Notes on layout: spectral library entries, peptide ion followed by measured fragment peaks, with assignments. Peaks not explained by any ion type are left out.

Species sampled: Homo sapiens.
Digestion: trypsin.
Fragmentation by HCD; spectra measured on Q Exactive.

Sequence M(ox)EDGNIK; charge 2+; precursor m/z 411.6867
(102.055 14) imm(E)
(129.102 85) y1-18
(130.086 41) y1-17
(147.113 53) y1
(213.087 3) b2-64
(249.089 12) a2
(259.075 3) b2-18
(260.197 16) y2
(277.085 3) b2
(287.098 15) int. DGN
(328.113 3) b3-64
(379.687 100) p-64^2
(403.173 9) p-17^2
(431.260 30) y4
(499.178 18) b5-64
(528.274 4) y5-18
(546.286 52) y5
(563.176 3) b5
(612.261 10) b6-64
(657.318 22) y6-18
(675.328 20) y6
Confidence: 0.99

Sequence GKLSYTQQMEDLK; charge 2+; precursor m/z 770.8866
(129.102 100) y1-18
(130.086 13) y1-17
(136.075 10) imm(Y)
(147.112 26) y1
(169.097 9) b2-17
(186.123 66) b2
(201.123 4) int. LS
(230.113 4) int. TQ
(242.186 4) y2-18
(257.124 3) int. QQ
(260.196 35) y2
(271.212 4) a3
(281.197 39) b3-18
(282.181 4) b3-17
(299.207 28) b3
(357.213 4) y3-18
(358.173 4) int. TQQ
(368.229 3) b4-18
(375.223 11) y3
(376.117 5) int. MED
(386.239 9) b4
(486.254 3) y4-18
(504.174 5) int. QMED
(504.265 11) y4
(521.309 4) a5
(531.291 3) b5-18
(549.302 7) b5
(635.305 18) y5
(742.374 3) y12^2
(745.358 4) y6-18
(746.338 6) y6-17
(761.876 4) p-18^2
(763.362 12) y6
(778.409 3) b7
(873.411 4) y7-18
(874.396 8) y7-17
(891.422 11) y7
(906.467 4) b8
(992.469 38) y8
(1155.532 26) y9
(1166.552 3) b10
(1224.555 6) y10-18
(1225.548 6) y10-17
(1242.564 60) y10
(1264.559 3) b11-17
(1281.575 15) b11
(1338.625 3) y11-17
(1355.649 29) y11
(1394.659 3) b12
(1395.653 3) b12 iso1
Confidence: 0.99

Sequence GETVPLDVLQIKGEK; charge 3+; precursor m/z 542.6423
(101.071 6) imm(Q)
(102.055 12) imm(E)
(129.102 28) y1-18
(130.086 9) y1-17
(147.113 16) y1
(159.076 34) a2
(173.128 30) int. TV-28
(183.113 4) int. TV-18
(183.149 49) int. PL-28
(187.071 41) b2
(197.128 4) int. VP
(201.123 11) int. TV
(211.144 21) int. PL
(242.149 4) int. LQ
(270.108 50) b3-18
(288.118 32) b3
(326.171 39) int. PLD
(328.186 6) int. LDV
(333.176 18) y3
(369.176 15) b4-18
(425.238 18) int. VPLD
(461.272 13) y4
(515.300 11) y9^2
(538.324 5) int. PLDVL
(571.841 11) y10^2
(574.355 15) y5
(620.367 100) y11^2
(666.380 7) int. PLDVLQ
(669.901 8) y12^2
(685.385 6) y6-17
(702.413 18) y6
(815.496 35) y7
(914.565 22) y8
(1029.591 58) y9
(1142.677 21) y10
(1239.730 14) y11
Confidence: 0.99